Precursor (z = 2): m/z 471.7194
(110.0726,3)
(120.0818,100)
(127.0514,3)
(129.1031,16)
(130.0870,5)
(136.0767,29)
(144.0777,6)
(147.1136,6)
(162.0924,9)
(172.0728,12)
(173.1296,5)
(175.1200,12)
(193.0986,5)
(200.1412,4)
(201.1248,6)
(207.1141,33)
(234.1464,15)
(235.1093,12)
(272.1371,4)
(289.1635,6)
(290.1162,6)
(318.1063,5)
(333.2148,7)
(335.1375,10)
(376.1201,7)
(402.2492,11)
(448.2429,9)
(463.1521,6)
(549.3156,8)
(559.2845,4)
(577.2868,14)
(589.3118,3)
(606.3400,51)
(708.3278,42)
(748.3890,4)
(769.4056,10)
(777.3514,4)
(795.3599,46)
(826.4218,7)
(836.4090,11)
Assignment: FSMEDVSK, secure, 99%
Calculated monoisotopic mass: 941.4164 Da
Share of listed intensity explained: 58%
Backbone bonds with an ion: 7 of 7
Protein match: Cyclin-dependent kinase 18 (CDK18, Q07002)
Position in protein: 88-95
Organism: Homo sapiens
Observed mass: 941.424 Da
Interpreted peaks: Imm-F 120.0818; y7 795.3599; y6 708.3278; a2 207.1141; y1-H2O 129.1031; y2 234.1464; y5 577.2868; b2 235.1093; y4 448.2429; y3 333.2148; internal-MED 376.1201; internal-SMED 463.1521; y1 147.1136; y1-NH3 130.0870; y7-H2O 777.3514

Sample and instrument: Species: Homo sapiens. Digestion enzyme: trypsin. Peptide fragmentation: HCD.